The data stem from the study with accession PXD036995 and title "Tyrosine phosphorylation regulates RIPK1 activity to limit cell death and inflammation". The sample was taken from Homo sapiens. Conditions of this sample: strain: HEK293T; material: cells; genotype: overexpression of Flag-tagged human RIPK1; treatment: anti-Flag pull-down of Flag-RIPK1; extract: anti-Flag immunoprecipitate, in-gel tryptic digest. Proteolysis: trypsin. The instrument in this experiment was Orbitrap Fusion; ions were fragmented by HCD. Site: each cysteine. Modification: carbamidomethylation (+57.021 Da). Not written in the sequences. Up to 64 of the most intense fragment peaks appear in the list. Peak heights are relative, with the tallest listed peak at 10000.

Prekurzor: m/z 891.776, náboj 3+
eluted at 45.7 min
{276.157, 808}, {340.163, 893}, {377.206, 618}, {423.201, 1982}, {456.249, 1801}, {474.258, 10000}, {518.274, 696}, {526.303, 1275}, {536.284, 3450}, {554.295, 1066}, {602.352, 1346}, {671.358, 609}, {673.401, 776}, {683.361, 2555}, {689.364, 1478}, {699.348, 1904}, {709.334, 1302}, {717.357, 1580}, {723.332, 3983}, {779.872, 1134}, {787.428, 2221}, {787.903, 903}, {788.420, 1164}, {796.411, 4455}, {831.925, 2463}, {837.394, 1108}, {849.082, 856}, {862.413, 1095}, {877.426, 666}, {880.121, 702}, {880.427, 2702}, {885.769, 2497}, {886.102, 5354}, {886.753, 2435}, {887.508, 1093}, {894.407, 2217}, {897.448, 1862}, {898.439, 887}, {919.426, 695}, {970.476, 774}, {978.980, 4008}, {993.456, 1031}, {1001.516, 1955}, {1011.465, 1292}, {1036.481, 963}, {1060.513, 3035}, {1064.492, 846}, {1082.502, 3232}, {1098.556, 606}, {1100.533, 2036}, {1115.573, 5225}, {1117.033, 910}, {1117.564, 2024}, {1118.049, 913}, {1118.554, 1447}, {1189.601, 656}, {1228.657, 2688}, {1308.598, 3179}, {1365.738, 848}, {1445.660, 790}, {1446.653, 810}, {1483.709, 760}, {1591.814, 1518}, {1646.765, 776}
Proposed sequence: KN[Ammonia-loss]GGTLYYMAPEHLNDVNAKPTEK
Match confidence: 0.70
Fragment ions:
* 276.157 = y2
* 340.163 = b4
* 377.206 = y3
* 423.201 = b5-H2O
* 456.249 = y4-H2O
* 474.258 = y4
* 526.303 = a6
* 536.284 = b6-H2O
* 554.295 = b6
* 602.352 = y5
* 683.361 = y12^2
* 689.364 = a7
* 699.348 = b7-H2O
* 717.357 = b7
* 723.332 = b13^2
* 779.872 = b14^2
* 787.428 = y7
* 787.903 = y14-NH3^2
* 796.411 = y14^2
* 831.925 = y15^2
* 862.413 = b8-H2O
* 880.427 = b8
* 885.769 = parent-H2O^3
* 886.102 = parent-NH3^3
* 894.407 = b16^2
* 897.448 = y16^2
* 970.476 = y17-NH3^2
* 978.980 = y17^2
* 993.456 = b9-H2O
* 1011.465 = b9
* 1036.481 = b19^2
* 1060.513 = y18^2
* 1064.492 = b10-H2O
* 1082.502 = b10
* 1098.556 = y10-NH3
* 1100.533 = b20^2
* 1115.573 = y10
* 1228.657 = y11
* 1308.598 = b12
* 1445.660 = b13
* 1446.653 = b13 isotope
* 1591.814 = y14